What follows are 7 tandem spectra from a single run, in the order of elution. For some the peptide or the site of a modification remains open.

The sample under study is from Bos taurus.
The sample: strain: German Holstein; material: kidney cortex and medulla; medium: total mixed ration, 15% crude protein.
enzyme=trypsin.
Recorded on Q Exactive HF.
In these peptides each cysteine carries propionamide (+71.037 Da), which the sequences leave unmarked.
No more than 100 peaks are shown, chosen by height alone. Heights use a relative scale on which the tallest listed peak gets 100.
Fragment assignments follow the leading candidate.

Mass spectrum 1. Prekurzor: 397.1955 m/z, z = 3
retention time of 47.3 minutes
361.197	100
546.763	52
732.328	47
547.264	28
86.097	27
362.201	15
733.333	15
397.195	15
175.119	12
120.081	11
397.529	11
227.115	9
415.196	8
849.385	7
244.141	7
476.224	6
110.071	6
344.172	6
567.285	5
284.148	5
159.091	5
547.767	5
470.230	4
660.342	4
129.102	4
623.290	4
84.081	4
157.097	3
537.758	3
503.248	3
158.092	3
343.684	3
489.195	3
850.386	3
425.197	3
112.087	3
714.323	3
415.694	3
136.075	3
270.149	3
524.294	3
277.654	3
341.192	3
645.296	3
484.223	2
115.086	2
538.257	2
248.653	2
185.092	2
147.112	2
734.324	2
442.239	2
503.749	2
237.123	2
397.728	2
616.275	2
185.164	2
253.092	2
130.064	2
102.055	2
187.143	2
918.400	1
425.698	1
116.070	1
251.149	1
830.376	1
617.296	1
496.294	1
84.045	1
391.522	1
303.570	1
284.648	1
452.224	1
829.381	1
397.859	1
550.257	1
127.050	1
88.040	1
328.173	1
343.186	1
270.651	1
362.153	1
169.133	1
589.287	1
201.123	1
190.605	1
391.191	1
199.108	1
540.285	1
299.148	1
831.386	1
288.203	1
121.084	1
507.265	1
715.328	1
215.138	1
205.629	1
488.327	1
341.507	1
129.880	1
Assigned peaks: 175.119: y1, 361.197: y2, 476.224: y3, 623.290: y4, 849.385: y6, 425.197: y6(2+), 503.248: y7(2+), 546.763: y8(2+), 185.092: b2, 341.192: b3, 567.285: b5, 284.148: b5(2+), 829.381: b7, 415.196: b7(2+), 158.092: y1-NH3, 343.186: y2-H2O, 344.172: y2-NH3, 734.324: y5-H2O, 537.758: y8-H2O(2+), 550.257: b5-NH3, 157.097: a2, 391.191: precursor-H2O(3+), 391.522: precursor-NH3(3+), 397.195: precursor(3+), 244.141: int SR, 489.195: int PEFD, 84.045: immonium E-H2O, 88.040: immonium D, 102.055: immonium E, 112.087: immonium R-NH3, 120.081: immonium F, 159.091: immonium W, 121.084: immonium F M+1, 284.648: b5(2+) M+1, 362.201: y2 M+1, 397.529: precursor(3+) M+1, 415.694: b7(2+) M+1, 425.698: y6(2+) M+1, 503.749: y7(2+) M+1, 538.257: y8-H2O(2+) M+1, 547.264: y8(2+) M+1, 547.767: y8(2+) M+2, 850.386: y6 M+1
Interpretation: PSRPEFDWR
Assignment confidence: high
Close rivals: none found
Chemical formula: C54H76N16O15; Matched intensity: 64%; Species: Bos taurus

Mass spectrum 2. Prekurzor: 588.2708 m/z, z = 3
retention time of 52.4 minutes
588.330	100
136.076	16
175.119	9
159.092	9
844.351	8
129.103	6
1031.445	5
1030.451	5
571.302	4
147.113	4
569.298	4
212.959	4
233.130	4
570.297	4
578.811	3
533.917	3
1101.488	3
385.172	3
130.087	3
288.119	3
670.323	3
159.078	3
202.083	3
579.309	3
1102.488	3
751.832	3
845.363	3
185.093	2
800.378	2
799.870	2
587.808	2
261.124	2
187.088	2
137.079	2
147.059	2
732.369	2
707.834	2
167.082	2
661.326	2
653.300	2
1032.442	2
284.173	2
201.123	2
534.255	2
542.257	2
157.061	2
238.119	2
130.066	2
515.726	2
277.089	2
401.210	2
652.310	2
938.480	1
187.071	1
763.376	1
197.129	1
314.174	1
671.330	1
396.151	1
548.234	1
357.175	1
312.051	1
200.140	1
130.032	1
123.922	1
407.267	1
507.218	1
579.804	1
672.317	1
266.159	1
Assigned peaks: 147.113: y1, 284.173: y2, 542.257: y4, 670.323: y5, 844.351: y6, 1030.451: y7, 515.726: y7(2+), 1101.488: y8, 672.317: y10(2+), 707.834: y11(2+), 799.870: y13(2+), 261.124: b2, 548.234: b5, 661.326: b6, 732.369: b7, 129.103: y1-H2O, 130.087: y1-NH3, 652.310: y5-H2O, 653.300: y5-NH3, 507.218: y7-NH3(2+), 233.130: a2, 159.078: int SA, 167.082: int PS-H2O, 185.093: int PS, 288.119: int SAE, 314.174: int AEL, 385.172: int PSAE, 396.151: int EEH, 569.298: int PSAELA, 136.076: immonium Y, 159.092: immonium W, 137.079: immonium Y M+1, 570.297: int PSAELA M+1, 671.330: y5 M+1, 800.378: y13(2+) M+1, 1031.445: y7 M+1, 1032.442: y7 M+2, 1102.488: y8 M+1
Interpretation: YPSAELAWCQEEHK as its M+1 isotope
Assignment confidence: high
Close rivals: none found
Chemical formula: C78H112N20O25S; Matched intensity: 42%

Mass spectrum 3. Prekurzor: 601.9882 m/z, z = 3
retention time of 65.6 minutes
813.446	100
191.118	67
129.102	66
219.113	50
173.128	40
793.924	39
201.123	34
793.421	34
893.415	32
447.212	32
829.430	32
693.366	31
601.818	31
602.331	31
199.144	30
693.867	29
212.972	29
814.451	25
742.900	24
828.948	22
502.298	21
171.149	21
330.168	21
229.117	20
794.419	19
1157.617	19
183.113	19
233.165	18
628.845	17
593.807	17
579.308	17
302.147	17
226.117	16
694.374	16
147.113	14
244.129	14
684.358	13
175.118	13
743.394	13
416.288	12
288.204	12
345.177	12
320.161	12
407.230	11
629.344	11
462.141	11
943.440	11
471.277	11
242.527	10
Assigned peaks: 175.118: y1, 288.204: y2, 502.298: y4, 813.446: y7, 407.230: y7(2+), 471.277: y8(2+), 1157.617: y10, 579.308: y10(2+), 628.845: y11(2+), 693.366: y12(2+), 742.900: y13(2+), 793.421: y14(2+), 828.948: y15(2+), 219.113: b2, 320.161: b3, 684.358: y12-H2O(2+), 302.147: b3-H2O, 191.118: a2, 173.128: int TV-CO, 183.113: int TV-H2O, 201.123: int TV, 229.117: int VE, 244.129: int DK, 330.168: int TVE, 345.177: int TDK, 629.344: y11(2+) M+1, 693.867: y12(2+) M+1, 694.374: y12(2+) M+2, 793.924: y14(2+) M+1, 794.419: y14(2+) M+2, 814.451: y7 M+1
Interpretation: FATVEVTDKPVDE(me)ALR
Assignment confidence: fairly high
Close rivals: none found
Chemical formula: C80H130N20O27; Matched intensity: 65%

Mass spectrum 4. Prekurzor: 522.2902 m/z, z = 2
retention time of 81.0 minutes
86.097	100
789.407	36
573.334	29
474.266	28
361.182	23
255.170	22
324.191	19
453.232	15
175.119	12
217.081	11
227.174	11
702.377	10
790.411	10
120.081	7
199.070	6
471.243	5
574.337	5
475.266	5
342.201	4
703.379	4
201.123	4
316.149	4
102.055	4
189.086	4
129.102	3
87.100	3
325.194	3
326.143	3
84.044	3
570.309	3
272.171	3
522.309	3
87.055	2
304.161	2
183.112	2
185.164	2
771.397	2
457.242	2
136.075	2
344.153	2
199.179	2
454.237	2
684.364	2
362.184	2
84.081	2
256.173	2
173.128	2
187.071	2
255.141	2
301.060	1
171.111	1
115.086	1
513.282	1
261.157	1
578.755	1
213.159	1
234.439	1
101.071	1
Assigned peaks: 175.119: y1, 304.161: y2, 361.182: y3, 474.266: y4, 573.334: y5, 702.377: y6, 789.407: y7, 255.170: b2, 342.201: b3, 471.243: b4, 570.309: b5, 344.153: y3-NH3, 457.242: y4-NH3, 684.364: y6-H2O, 771.397: y7-H2O, 324.191: b3-H2O, 453.232: b4-H2O, 227.174: a2, 513.282: precursor-H2O(2+), 171.111: int IG, 173.128: int IS-CO, 183.112: int IS-H2O, 185.164: int VI-CO, 187.071: int GE, 189.086: int SE-CO, 199.070: int SE-H2O, 201.123: int IS, 213.159: int VI, 217.081: int SE, 316.149: int SEV, 84.044: immonium E-H2O, 86.097: immonium L/I, 102.055: immonium E, 87.100: immonium L/I M+1, 256.173: b2 M+1, 325.194: b3-H2O M+1, 362.184: y3 M+1, 454.237: b4-H2O M+1, 475.266: y4 M+1, 574.337: y5 M+1, 703.379: y6 M+1, 790.411: y7 M+1
Interpretation: (fo)-LISEVIGER
Assignment confidence: fairly high
Close rivals: none found
Chemical formula: C45H78N12O16; Matched intensity: 92%; Species: Bos taurus

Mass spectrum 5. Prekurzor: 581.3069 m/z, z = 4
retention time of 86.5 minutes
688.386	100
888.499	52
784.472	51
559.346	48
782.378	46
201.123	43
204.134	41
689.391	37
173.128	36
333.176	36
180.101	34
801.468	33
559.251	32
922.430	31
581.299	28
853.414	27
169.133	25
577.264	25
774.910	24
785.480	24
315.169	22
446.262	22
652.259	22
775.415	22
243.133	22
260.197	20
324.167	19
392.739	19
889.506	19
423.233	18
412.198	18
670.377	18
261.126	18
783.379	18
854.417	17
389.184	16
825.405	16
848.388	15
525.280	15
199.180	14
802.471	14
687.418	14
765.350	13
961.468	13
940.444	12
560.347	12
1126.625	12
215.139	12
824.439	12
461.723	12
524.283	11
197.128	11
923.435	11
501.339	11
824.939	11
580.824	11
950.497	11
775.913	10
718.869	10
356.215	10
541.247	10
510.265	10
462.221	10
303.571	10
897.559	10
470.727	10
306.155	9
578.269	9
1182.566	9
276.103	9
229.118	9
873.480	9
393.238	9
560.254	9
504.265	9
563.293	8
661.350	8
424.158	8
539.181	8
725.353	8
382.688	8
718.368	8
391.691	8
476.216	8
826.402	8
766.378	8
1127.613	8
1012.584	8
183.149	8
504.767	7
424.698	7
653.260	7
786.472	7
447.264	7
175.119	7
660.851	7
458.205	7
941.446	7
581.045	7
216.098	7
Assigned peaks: 260.197: y2, 501.339: y4, 687.418: y5, 784.472: y6, 392.739: y6(2+), 897.559: y7, 1012.584: y8, 1126.625: y9, 660.851: y11(2+), 718.368: y12(2+), 774.910: y13(2+), 824.439: y14(2+), 261.126: b2, 389.184: b3, 476.216: b4, 577.264: b5, 197.128: b2-CH4SO, 458.205: b4-H2O, 559.251: b5-H2O, 412.198: int PWQ, 424.158: int DGHN, 525.280: int LPWQ, 393.238: y6(2+) M+1, 560.254: b5-H2O M+1, 578.269: b5 M+1, 661.350: y11(2+) M+1, 718.869: y12(2+) M+1, 775.415: y13(2+) M+1, 775.913: y13(2+) M+2, 785.480: y6 M+1, 824.939: y14(2+) M+1
Interpretation: LM(ox)QSTPVIDGHNDLPWQLLK as its M+1 isotope
Assignment confidence: high
Close rivals: none found
Chemical formula: C104H165N27O31S; Matched intensity: 27%; Species: Bos taurus

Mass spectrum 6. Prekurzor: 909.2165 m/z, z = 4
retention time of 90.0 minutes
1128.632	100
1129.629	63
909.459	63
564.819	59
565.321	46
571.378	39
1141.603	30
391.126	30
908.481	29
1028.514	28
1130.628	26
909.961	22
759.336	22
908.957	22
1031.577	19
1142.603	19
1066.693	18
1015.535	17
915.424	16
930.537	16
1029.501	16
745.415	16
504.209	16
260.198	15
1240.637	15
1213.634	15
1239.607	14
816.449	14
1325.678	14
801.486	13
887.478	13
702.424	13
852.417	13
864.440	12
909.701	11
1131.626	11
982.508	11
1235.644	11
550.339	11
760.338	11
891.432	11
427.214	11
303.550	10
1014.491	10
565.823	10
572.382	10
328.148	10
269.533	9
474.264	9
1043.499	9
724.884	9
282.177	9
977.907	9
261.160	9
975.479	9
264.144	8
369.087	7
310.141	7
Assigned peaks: 260.198: y2, 571.378: y5, 702.424: y6, 801.486: y7, 930.537: y8, 1031.577: y9, 1128.632: y10, 564.819: y10(2+), 391.126: b3, 504.209: b4, 1325.678: y12-NH3, 310.141: int PTE-H2O, 328.148: int PTE, 427.214: int VPTE, 565.321: y10(2+) M+1, 565.823: y10(2+) M+2, 572.382: y5 M+1, 1129.629: y10 M+1, 1130.628: y10 M+2, 1131.626: y10 M+3
Interpretation: M(ox)DQLSLEDMLAILRPSLTN(deam)MDVPTEVMPTIIK as its M+2 isotope
Assignment confidence: low
Close rivals: M(ox)DQLSLEDMLAILRPSLTNMDVPTEVMPTIIK as its M+3 isotope [low]
A deamidated peptide is hard to tell from a heavier isotope of the unmodified one.
Species: Bos taurus

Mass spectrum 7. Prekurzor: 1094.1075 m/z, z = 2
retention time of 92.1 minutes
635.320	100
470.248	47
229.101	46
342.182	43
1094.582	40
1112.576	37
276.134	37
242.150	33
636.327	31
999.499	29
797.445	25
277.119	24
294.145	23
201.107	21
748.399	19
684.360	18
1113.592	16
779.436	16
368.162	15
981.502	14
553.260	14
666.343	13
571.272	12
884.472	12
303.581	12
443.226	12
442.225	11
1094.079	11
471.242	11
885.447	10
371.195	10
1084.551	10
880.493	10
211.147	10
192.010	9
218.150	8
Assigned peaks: 294.145: y2, 635.320: y5, 748.399: y6, 442.225: b4, 571.272: b5, 684.360: b6, 797.445: b7, 884.472: b8, 999.499: b9, 1112.576: b10, 276.134: y2-H2O, 277.119: y2-NH3, 553.260: b5-H2O, 666.343: b6-H2O, 779.436: b7-H2O, 981.502: b9-H2O, 201.107: int PM-CO, 229.101: int PM, 242.150: int LQ, 342.182: int LPM, 371.195: int LQE, 636.327: y5 M+1
Interpretation: EALQELLSDIIITLPMLQF
Assignment confidence: high
Close rivals: none found
Chemical formula: C101H167N21O30S; Matched intensity: 73%; Species: Bos taurus